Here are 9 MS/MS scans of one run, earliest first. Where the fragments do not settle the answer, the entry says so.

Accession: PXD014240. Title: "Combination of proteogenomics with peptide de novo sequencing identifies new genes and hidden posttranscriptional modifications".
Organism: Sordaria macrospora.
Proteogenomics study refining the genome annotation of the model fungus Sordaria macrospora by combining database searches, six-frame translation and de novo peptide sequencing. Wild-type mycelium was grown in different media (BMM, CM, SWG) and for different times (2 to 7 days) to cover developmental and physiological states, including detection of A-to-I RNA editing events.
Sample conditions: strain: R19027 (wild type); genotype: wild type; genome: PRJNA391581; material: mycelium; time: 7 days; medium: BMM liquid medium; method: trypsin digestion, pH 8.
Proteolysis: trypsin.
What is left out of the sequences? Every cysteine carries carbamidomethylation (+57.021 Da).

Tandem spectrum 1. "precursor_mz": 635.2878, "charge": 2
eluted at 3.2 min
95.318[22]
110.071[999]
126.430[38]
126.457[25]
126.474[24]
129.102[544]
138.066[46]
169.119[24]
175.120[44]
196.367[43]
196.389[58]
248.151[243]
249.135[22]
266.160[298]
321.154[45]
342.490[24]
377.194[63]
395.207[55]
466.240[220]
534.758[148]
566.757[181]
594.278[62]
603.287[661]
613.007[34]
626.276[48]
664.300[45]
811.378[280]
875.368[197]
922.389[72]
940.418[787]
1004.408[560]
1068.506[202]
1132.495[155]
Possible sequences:
* HKEFM[Oxidation]DQYR: near certain, 99%
Backbone bonds with an ion: 5 of 8 | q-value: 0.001 | Precursor neutral mass: 1268.561 Da | Cleavage: one end was not made by the enzyme
Annotation: 110.07 is Imm-H, 175.12 is y1+, 248.15 is b2-H2O+, 249.14 is b2-NH3+, 266.16 is b2+, 321.15 is y2-NH3+, 377.19 is b3-H2O+, 395.21 is b3+, 466.24 is y3+, 534.76 is y8-CH4SO++, 566.76 is y8++, 603.29 is precursor-CH4SO++, 626.28 is precursor-H2O++, 664.30 is y5-CH4SO+, 875.37 is y6+, 940.42 is y7-CH4SO+, 1004.41 is y7+, 1068.51 is y8-CH4SO+, 1132.50 is y8+

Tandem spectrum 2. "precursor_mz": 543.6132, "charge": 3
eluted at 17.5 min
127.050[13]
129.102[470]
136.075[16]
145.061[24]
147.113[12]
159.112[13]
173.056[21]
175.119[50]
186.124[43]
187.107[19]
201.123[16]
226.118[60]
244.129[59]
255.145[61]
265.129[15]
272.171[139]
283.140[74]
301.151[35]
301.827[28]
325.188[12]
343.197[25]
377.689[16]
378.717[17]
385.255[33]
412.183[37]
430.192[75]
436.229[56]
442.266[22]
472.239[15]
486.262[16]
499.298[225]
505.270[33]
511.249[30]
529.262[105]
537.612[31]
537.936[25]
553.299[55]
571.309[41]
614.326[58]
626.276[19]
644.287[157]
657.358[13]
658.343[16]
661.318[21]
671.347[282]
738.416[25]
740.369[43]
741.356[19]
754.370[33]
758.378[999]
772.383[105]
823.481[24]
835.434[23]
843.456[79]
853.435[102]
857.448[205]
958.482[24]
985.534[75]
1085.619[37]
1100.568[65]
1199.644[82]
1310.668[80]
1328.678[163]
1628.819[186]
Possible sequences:
* N[Deamidated]GKEVDKVSGDNIPR: near certain, 99%
Backbone bonds with an ion: 14 of 14 | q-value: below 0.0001 | Precursor neutral mass: 1627.818 Da
Annotation: 145.06 is a2+, 159.11 is internal VS-CO, 173.06 is b2+, 175.12 is y1+, 186.12 is internal GK, 187.11 is internal VS, 244.13 is internal DK, 255.15 is y2-NH3+, 272.17 is y2+, 283.14 is b3-H2O+, 301.15 is b3+, 325.19 is internal NIP, 343.20 is internal VDK, 377.69 is b7-H2O++, 385.26 is y3+, 412.18 is b4-H2O+, 430.19 is b4+, 436.23 is b8++, 442.27 is internal VDKV, 472.24 is internal KEVD, 486.26 is y13+++, 499.30 is y4+, 505.27 is y14+++, 511.25 is b5-H2O+, 529.26 is b5+, 537.61 is precursor-H2O+++, 537.94 is precursor-NH3+++, 614.33 is y5+, 626.28 is b6-H2O+, 644.29 is b6+, 671.35 is y6+, 740.37 is y7-H2O+, 741.36 is y7-NH3+, 754.37 is b7-H2O+, 758.38 is y7+, 772.38 is b7+, 853.44 is b8-H2O+, 857.45 is y8+, 958.48 is b9+, 985.53 is y9+, 1100.57 is y10+, 1199.64 is y11+, 1310.67 is y12-H2O+, 1328.68 is y12+, 1628.82 is precursor+

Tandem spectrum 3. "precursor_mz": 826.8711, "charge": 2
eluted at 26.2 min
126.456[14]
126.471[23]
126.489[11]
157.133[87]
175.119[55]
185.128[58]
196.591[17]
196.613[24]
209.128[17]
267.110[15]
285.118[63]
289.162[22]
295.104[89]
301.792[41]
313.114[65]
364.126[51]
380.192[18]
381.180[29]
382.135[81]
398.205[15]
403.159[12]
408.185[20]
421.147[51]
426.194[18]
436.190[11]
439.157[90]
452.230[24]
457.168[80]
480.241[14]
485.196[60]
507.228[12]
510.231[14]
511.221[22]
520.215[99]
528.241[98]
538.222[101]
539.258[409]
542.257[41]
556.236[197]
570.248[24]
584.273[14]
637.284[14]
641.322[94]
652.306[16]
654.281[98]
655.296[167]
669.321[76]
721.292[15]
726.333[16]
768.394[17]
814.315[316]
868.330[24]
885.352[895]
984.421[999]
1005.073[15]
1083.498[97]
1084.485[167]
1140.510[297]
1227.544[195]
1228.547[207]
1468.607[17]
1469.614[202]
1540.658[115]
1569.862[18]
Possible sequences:
* IAD[Dehydrated]GSSGVVACDSYNR: likely, 75%
* IADGS[Dehydrated]SGVVACDSYNR: long shot, 10%
Precursor neutral mass: 1651.728 Da
Annotation for the first candidate: 157.13 is a2+, 175.12 is y1+, 185.13 is b2+, 289.16 is y2+, 313.11 is internal AD[Dehydrated]GS, 398.21 is a5+, 408.19 is b5-H2O+, 426.19 is b5+, 452.23 is y3+, 539.26 is y4+, 542.26 is a7+, 570.25 is b7+, 641.32 is a8+, 654.28 is y5+, 669.32 is b8+, 768.39 is b9+, 814.32 is y6+, 868.33 is y7-NH3+, 885.35 is y7+, 984.42 is y8+, 1083.50 is y9+, 1140.51 is y10+, 1227.54 is y11+, 1228.55 is y11+ 13C, 1468.61 is y14+

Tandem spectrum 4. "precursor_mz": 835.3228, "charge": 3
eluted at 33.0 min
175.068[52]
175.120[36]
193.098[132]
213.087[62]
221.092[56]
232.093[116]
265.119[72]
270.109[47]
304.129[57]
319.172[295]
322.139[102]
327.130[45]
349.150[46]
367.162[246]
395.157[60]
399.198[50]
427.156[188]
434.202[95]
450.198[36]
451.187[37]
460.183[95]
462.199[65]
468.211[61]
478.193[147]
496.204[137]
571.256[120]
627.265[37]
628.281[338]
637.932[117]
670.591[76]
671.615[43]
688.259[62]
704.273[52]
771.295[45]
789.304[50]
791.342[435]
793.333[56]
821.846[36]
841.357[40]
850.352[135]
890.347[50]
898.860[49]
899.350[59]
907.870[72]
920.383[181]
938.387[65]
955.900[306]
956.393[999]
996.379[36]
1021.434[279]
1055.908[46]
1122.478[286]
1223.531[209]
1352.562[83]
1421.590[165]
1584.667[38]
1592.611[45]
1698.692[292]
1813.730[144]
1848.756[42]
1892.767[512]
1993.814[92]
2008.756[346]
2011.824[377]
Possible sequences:
* SSGYTPDGGYS[Phospho]ETTTEYGHDGSR: very likely, 95%
Backbone bonds with an ion: 14 of 22 | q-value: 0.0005 | Precursor neutral mass: 2502.947 Da
Annotation: 175.12 is y1+, 193.10 is internal GY-CO, 213.09 is internal PD, 221.09 is internal GY, 232.09 is b3+, 265.12 is internal YT, 270.11 is internal PDG, 304.13 is internal GYT-H2O, 319.17 is y3+, 322.14 is internal GYT, 327.13 is internal PDGG, 367.16 is a4+, 395.16 is b4+, 434.20 is y4+, 468.21 is a5+, 478.19 is b5-H2O+, 496.20 is b5+, 571.26 is y5+, 628.28 is y6+, 791.34 is y7+, 920.38 is y8+, 955.90 is y18-H3PO4++, 996.38 is y18-NH3++, 1021.43 is y9+, 1122.48 is y10+, 1223.53 is y11+, 1352.56 is y12+, 1421.59 is y13-H3PO4+, 1584.67 is y14-H3PO4+, 1698.69 is y16-H3PO4+, 1813.73 is y17-H3PO4+, 2008.76 is y18+, 2011.82 is y19-H3PO4+

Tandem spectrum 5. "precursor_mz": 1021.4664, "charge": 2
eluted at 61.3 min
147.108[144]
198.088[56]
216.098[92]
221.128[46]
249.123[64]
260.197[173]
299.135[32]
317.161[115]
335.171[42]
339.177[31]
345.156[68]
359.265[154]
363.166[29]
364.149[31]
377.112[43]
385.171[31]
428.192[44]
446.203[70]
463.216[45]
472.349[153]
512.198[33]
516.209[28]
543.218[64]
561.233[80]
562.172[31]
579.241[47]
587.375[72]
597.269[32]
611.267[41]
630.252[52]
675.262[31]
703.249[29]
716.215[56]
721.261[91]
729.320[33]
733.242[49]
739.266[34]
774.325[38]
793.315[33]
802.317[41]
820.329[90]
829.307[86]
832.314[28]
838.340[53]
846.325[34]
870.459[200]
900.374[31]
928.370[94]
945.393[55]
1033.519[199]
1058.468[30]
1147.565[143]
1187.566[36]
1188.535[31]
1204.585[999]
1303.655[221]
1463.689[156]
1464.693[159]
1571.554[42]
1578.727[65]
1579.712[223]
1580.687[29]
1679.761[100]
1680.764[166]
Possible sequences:
* GGTFTDCVGNYN[Ammonia-loss]GEDIVIK: likely, 70%
Precursor neutral mass: 2040.918 Da
Annotation: 198.09 is b3-H2O+, 216.10 is b3+, 221.13 is internal TF-CO, 249.12 is internal TF, 260.20 is y2+, 335.17 is a4+, 345.16 is b4-H2O+, 359.27 is y3+, 363.17 is b4+, 364.15 is internal FTD, 377.11 is internal TDC, 446.20 is b5-H2O+, 472.35 is y4+, 561.23 is b6-H2O+, 579.24 is b6+, 587.38 is y5+, 721.26 is b7-H2O+, 739.27 is b7+, 820.33 is b8-H2O+, 838.34 is b8+, 870.46 is y8+, 1033.52 is y9+, 1147.57 is y10+, 1187.57 is y11-NH3+, 1204.59 is y11+, 1303.66 is y12+, 1463.69 is y13+, 1464.69 is y13+ 13C, 1578.73 is y14+, 1679.76 is y15+, 1680.76 is y15+ 13C

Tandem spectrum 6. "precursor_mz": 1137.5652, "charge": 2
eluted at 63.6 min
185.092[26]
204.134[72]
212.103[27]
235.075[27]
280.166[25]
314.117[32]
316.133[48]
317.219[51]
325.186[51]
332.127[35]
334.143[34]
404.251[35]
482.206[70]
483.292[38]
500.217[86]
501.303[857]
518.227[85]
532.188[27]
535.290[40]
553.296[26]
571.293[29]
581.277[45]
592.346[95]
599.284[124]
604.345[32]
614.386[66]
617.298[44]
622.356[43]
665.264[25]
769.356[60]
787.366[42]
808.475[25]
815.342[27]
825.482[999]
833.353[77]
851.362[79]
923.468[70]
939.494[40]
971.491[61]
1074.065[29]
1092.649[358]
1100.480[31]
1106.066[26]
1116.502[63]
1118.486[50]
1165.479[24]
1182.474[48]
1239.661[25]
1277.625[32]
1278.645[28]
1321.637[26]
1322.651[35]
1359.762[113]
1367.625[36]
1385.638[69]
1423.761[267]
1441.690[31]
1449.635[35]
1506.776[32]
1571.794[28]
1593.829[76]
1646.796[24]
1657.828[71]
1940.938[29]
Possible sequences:
* VSM[Oxidation]PSVSM[Dioxidation]PSMPGIPNIPSIGK: long shot, 30%
* VSM[Oxidation]PSVSMPSM[Dioxidation]PGIPNIPSIGK: long shot, 10%
Precursor neutral mass: 2273.116 Da
Annotation for the first candidate: 185.09 is internal PS, 204.13 is y2+, 212.10 is internal PN, 235.08 is internal SM[Oxidation], 314.12 is internal SM[Oxidation]P-H2O, 316.13 is b3-H2O+, 317.22 is y3+, 325.19 is internal IPN, 332.13 is internal SM[Oxidation]P, 334.14 is b3+, 404.25 is y4+, 483.29 is y5-H2O+, 500.22 is b5-H2O+, 501.30 is y5+, 518.23 is b5+, 553.30 is b6-CH4SO+, 592.35 is internal PGIPNI, 599.28 is b6-H2O+, 614.39 is y6+, 617.30 is b6+, 622.36 is internal PNIPSI, 825.48 is y8+, 1092.65 is y11+, 1118.49 is b11-CH4SO+, 1182.47 is b11+, 1385.64 is b14-CH4SO+, 1449.64 is b14+, 1657.83 is y16+

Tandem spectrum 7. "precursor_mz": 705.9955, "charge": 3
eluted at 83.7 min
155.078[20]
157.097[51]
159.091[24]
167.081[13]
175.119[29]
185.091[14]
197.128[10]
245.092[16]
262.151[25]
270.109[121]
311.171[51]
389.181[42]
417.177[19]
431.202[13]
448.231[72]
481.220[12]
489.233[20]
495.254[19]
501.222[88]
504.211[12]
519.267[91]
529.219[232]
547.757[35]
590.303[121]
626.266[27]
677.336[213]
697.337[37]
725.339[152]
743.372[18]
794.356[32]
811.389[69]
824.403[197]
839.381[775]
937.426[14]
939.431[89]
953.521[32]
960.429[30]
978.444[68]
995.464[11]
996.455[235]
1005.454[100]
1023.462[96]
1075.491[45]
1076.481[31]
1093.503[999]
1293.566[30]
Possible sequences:
* FN[Ammonia-loss]FHPVNPSPGDFSAAWSR: likely, 70%
Precursor neutral mass: 2114.965 Da
Annotation: 157.10 is internal PS-CO, 159.09 is Imm-W, 167.08 is internal PS-H2O, 175.12 is y1+, 185.09 is internal PS, 197.13 is internal PV, 245.09 is b2+, 262.15 is y2+, 270.11 is internal PGD, 311.17 is internal PVN, 417.18 is internal PGDF, 431.20 is y3-NH3+, 448.23 is y3+, 495.25 is internal PVNPS, 501.22 is a4+, 504.21 is internal PGDFS, 519.27 is y4+, 529.22 is b4+, 590.30 is y5+, 626.27 is b5+, 677.34 is y6+, 725.34 is b6+, 811.39 is a7+, 824.40 is y7+, 839.38 is b7+, 939.43 is y8+, 978.44 is y9-H2O+, 996.46 is y9+, 1005.45 is b9-H2O+, 1023.46 is b9+, 1075.49 is y10-H2O+, 1076.48 is y10-NH3+, 1093.50 is y10+

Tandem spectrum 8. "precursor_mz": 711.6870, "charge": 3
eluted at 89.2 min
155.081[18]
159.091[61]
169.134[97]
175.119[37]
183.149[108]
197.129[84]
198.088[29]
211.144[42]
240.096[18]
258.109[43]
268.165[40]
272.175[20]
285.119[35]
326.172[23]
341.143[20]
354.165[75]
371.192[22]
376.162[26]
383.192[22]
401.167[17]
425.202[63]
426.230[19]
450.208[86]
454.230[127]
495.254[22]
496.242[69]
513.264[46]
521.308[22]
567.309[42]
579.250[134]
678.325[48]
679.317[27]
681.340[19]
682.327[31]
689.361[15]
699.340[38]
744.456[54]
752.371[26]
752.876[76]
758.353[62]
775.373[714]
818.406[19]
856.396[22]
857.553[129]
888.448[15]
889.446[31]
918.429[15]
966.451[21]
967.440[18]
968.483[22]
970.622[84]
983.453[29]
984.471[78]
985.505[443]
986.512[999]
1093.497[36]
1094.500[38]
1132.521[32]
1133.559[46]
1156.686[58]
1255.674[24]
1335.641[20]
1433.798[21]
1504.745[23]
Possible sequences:
* QEIAAWSNTFPLPVEGW[Dioxidation]R: very likely, 90%
Backbone bonds with an ion: 11 of 17 | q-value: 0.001 | Precursor neutral mass: 2132.039 Da
Annotation: 159.09 is Imm-W, 169.13 is internal PV-CO, 175.12 is y1+, 183.15 is internal PL-CO, 197.13 is internal PV, 211.14 is internal PL, 240.10 is b2-H2O+, 258.11 is b2+, 326.17 is internal PVE, 354.17 is b3-NH3+, 371.19 is b3+, 376.16 is y2-NH3+, 383.19 is internal PVEG, 425.20 is b4-NH3+, 450.21 is y3+, 495.25 is b5-H2O+, 496.24 is b5-NH3+, 513.26 is b5+, 579.25 is y4+, 678.33 is y5+, 681.34 is b6-H2O+, 682.33 is b6-NH3+, 699.34 is b6+, 758.35 is y6-NH3+, 775.37 is y6+, 888.45 is y7+, 968.48 is y8-NH3+, 983.45 is b9-H2O+, 985.51 is y8+

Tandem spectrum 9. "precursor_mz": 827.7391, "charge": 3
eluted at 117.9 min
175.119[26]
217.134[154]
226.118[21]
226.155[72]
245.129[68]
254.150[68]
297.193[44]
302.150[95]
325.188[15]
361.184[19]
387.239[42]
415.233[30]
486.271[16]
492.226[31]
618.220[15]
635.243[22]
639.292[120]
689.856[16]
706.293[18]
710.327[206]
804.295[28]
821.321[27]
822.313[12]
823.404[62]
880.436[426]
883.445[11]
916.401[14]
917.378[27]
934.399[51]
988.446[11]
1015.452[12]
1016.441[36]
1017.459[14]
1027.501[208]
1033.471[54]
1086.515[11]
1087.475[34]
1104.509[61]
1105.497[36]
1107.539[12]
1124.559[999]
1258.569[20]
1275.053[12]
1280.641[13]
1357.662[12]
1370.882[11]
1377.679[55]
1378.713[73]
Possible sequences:
* N[Deamidated]GYGNQWLVAPGVPFGLAFMGER: toss-up, 55%
* NGYGN[Deamidated]QWLVAPGVPFGLAFMGER: long shot, 25%
* NGYGNQ[Deamidated]WLVAPGVPFGLAFMGER: long shot, 10%
Precursor neutral mass: 2480.195 Da
Annotation for the first candidate: 175.12 is y1+, 217.13 is internal PF-CO, 226.12 is internal APG, 245.13 is internal PF, 254.15 is internal PGV, 302.15 is internal PFG, 325.19 is internal VAPG, 361.18 is y3+, 415.23 is internal PFGL, 486.27 is internal PFGLA, 492.23 is y4+, 618.22 is b6-NH3+, 635.24 is b6+, 639.29 is y5+, 710.33 is y6+, 804.30 is b7-NH3+, 821.32 is b7+, 823.40 is y7+, 880.44 is y8+, 916.40 is b8-H2O+, 917.38 is b8-NH3+, 934.40 is b8+, 1015.45 is b9-H2O+, 1016.44 is b9-NH3+, 1027.50 is y9+, 1033.47 is b9+, 1086.52 is b10-H2O+, 1087.48 is b10-NH3+, 1104.51 is b10+, 1107.54 is y10-NH3+, 1124.56 is y10+, 1258.57 is b12+, 1280.64 is y12+, 1357.66 is b13+, 1377.68 is y13+